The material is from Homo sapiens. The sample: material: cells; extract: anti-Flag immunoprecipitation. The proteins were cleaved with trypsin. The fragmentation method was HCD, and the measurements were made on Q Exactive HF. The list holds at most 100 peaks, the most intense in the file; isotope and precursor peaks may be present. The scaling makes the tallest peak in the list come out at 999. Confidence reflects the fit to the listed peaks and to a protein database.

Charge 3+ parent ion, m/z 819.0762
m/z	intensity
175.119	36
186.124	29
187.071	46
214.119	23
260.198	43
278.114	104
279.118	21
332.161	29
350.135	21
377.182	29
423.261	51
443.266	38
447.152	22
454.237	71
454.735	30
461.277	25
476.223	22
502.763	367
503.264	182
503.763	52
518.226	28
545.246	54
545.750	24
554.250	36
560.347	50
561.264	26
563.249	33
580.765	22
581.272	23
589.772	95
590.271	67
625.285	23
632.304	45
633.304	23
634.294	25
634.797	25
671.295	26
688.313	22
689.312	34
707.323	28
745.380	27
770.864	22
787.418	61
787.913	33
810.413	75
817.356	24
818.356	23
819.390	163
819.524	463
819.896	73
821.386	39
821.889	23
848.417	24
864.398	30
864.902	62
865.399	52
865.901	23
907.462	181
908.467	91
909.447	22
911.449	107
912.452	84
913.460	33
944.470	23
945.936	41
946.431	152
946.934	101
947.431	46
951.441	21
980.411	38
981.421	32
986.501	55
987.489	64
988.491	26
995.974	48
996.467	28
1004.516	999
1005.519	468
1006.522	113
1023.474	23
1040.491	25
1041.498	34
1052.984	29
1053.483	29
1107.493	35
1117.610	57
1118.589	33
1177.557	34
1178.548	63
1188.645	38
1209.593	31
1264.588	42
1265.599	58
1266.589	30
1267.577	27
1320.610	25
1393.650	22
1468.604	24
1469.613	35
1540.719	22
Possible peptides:
#1 VSSSSGTTPFSSAAALPPGSYASLGR - 90%
Modifications: none
Bond coverage: 8 of 25
Observed mass: 2454.207 Da
Stretches of unproven order: V1-T8, P9-F10, S11-A14, G19-G25
Ions assigned: 175.119 y1; 810.413 y8; 907.462 y9; 454.237 y9++; 1004.516 y10; 502.763 y10++; 1117.610 y11; 1188.645 y12; 707.323 b8; 951.441 b10; 1267.577 b14; 986.501 y10-H2O; 987.489 y10-NH3; 689.312 b8-H2O; 1107.493 b12-H2O; 1178.548 b13-H2O; 1320.610 b15-H2O; 214.119 internal AAA; 332.161 internal PFS; 561.264 internal PFSSAA; 563.249 internal PGSYAS; 454.735 y9++ isotope; 503.264 y10++ isotope; 503.763 y10++ 2nd isotope; 908.467 y9 isotope; 988.491 y10-NH3 isotope; 1005.519 y10 isotope; 1006.522 y10 2nd isotope